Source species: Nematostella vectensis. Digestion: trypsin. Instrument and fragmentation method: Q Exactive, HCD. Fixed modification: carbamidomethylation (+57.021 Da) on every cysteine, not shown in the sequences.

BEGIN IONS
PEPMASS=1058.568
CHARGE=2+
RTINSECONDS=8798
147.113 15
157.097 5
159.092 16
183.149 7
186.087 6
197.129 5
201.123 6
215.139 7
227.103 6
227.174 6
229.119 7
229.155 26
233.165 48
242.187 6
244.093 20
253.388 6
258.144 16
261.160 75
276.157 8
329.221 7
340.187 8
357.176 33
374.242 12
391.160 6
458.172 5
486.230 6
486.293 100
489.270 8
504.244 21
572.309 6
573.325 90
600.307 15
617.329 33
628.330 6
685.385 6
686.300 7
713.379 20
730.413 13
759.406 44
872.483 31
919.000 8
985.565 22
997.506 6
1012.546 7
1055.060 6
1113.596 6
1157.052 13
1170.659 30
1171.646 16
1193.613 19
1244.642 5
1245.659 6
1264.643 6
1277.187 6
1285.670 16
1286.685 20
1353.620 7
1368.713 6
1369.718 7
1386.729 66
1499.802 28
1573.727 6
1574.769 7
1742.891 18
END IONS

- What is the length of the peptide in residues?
  The peptide is 18 residues long.

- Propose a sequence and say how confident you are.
  1. FLIDQITDGQLLWSPLEK (99%)

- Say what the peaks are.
  y1 147.113; y2 276.157; y4 486.293; y5 573.325; y6 759.406; y7 872.483; y8 985.565; y10 1170.659; y11 1285.670; y12 1386.729; y13 1499.802; y15 1742.891; b2 261.160; b3 374.242; b4 489.270; b5 617.329; b6 730.413; b11 1244.642; y2-H2O 258.144; y12-H2O 1368.713; y12-NH3 1369.718; b5-NH3 600.307; b6-NH3 713.379; a2 233.165; internal-GQ 186.087; internal-IT-H2O 197.129; internal-ID-CO 201.123; internal-IT 215.139; internal-LI 227.174; internal-ID 229.119; internal-DQ 244.093; internal-PLE 340.187; internal-IDQ 357.176; immonium W 159.092

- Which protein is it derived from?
  All-trans-retinol 13,14-reductase (NEMVEDRAFT_v1g183264, A7RY06), residues 152 to 169.

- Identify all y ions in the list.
  y1, y2, y4, y5, y6, y7, y8, y10, y11, y12, y13 and y15.

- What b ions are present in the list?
  b2, b3, b4, b5, b6 and b11.